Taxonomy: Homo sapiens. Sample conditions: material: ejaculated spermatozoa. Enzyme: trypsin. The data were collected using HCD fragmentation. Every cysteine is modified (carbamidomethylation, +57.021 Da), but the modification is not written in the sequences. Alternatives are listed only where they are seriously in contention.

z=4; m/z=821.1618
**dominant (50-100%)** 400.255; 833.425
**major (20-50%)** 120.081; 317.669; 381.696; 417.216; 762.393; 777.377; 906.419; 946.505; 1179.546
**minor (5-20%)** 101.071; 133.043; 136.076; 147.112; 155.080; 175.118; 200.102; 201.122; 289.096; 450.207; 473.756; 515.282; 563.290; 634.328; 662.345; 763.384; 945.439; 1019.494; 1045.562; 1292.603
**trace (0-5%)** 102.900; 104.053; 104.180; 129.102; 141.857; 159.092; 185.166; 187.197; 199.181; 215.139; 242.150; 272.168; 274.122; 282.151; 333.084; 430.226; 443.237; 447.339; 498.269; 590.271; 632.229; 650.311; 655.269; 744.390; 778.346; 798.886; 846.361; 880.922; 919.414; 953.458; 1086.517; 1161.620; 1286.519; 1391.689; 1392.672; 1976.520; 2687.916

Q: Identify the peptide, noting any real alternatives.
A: HSPQLAQAIVDCGALDTLVICLEDFDPGVK (prob. 99%)

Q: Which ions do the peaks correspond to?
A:
101.071 → Imm-Q
120.081 → Imm-F
129.102 → y1-H2O
133.043 → Imm-C(cam)
147.112 → y1
155.080 → int PG
200.102 → int AQ
215.139 → int TL
242.150 → int QL
274.122 → int IC
282.151 → b5++
289.096 → int CGA
317.669 → b6++
333.084 → int DCG
381.696 → b7++
400.255 → y4
417.216 → b8++
450.207 → b4
473.756 → b9++
515.282 → y5
563.290 → b5
590.271 → y10++
634.328 → b6
662.345 → y6
744.390 → b7-H2O
762.393 → b7
777.377 → y7
833.425 → b8
880.922 → b17-NH3++
906.419 → y8
946.505 → b9
1019.494 → y9
1045.562 → b10
1179.546 → y10
1292.603 → y11
1391.689 → y12